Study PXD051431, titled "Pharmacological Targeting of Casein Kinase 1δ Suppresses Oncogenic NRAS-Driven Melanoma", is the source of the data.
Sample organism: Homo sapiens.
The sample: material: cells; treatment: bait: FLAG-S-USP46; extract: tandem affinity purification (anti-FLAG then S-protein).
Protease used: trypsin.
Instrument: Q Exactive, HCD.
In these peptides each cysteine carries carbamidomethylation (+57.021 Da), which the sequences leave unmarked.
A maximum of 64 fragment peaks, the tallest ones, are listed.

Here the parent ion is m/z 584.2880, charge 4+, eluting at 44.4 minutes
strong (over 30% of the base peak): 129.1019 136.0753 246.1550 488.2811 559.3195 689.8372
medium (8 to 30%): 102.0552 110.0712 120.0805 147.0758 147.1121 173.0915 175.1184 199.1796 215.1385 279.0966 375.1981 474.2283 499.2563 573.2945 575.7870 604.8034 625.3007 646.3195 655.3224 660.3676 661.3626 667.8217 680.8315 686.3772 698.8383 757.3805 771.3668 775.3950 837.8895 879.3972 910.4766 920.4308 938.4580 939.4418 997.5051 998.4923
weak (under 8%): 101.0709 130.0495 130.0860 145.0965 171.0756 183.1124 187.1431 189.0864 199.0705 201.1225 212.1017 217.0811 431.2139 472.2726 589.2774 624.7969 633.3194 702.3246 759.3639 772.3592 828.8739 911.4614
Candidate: RDTTVISHSPNTSYDTALEAR - 0.99
PTMs: none | Formula: C97H156N30O37 | Monoisotopic mass: 2333.1248 Da | Precursor mass error: -0.8 ppm | Share of listed intensity explained: 70% | Bond coverage: 15 of 20 | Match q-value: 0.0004 | Measured neutral mass: 2333.123 Da
Interpreted peaks:
y1 175.1184
y2 246.1550
y3 375.1981
y4 488.2811
y5 559.3195
y6 660.3676
y7 775.3950
y8 938.4580
b4 474.2283
b5 573.2945
b6 686.3772
b8 910.4766
b9 997.5051
b9++ 499.2563
b11++ 604.8034
b12++ 655.3224
b13++ 698.8383
b15++ 837.8895
y7-H2O 757.3805
y14-H2O++ 772.3592
b12-H2O++ 646.3195
b13-H2O++ 689.8372
b14-H2O++ 771.3668
b15-H2O++ 828.8739
b16-H2O++ 879.3972
internal TA-CO 145.0965
internal TS-H2O 171.0756
internal TA 173.0915
internal TV-H2O 183.1124
internal TS 189.0864
internal DT-H2O 199.0705
internal TV 201.1225
internal PN 212.1017
internal DT 217.0811
internal YD 279.0966
immonium E 102.0552
immonium H 110.0712
immonium Y 136.0753